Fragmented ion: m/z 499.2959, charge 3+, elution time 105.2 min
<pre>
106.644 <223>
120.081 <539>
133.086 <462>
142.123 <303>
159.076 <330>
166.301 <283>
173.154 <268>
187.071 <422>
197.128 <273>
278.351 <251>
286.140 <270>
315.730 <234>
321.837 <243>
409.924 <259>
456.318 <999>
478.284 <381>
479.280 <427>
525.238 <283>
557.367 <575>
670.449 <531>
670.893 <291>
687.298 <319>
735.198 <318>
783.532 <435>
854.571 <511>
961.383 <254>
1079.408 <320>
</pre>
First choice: ADAGDLVALLTPVIK
Estimated confidence: 0.90
Modifications: none; Chemical formula: C68H118N16O21; Calculated monoisotopic mass: 1494.8657 Da; Intensity explained: 43%; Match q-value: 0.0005; Protein: Acyl-CoA dehydrogenase domain protein (Pden_3224, A1B711); Taxon: Paracoccus denitrificans; Residues the ladder does not order: A1-D2, A3-V7, P12-K15
Annotated peaks:
<pre>
106.644 <223> ?
120.081 <539> ?
133.086 <462> ?
142.123 <303> ?
159.076 <330> a(2)
166.301 <283> ?
173.154 <268> ?
187.071 <422> b(2)
197.128 <273> internal-PV
278.351 <251> ?
286.140 <270> internal-GDL
315.730 <234> ?
321.837 <243> ?
409.924 <259> ?
456.318 <999> y(4)
478.284 <381> ?
479.280 <427> ?
525.238 <283> ?
557.367 <575> y(5)
670.449 <531> y(6)
670.893 <291> ?
687.298 <319> ?
735.198 <318> ?
783.532 <435> y(7)
854.571 <511> y(8)
961.383 <254> ?
1079.408 <320> ?
</pre>

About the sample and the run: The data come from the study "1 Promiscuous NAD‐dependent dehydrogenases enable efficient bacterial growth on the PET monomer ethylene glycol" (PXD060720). Sample organism: Paracoccus denitrificans SD1. Sample details: material: cells. The sample was digested using trypsin. Acquired on Orbitrap Exploris 480 with HCD.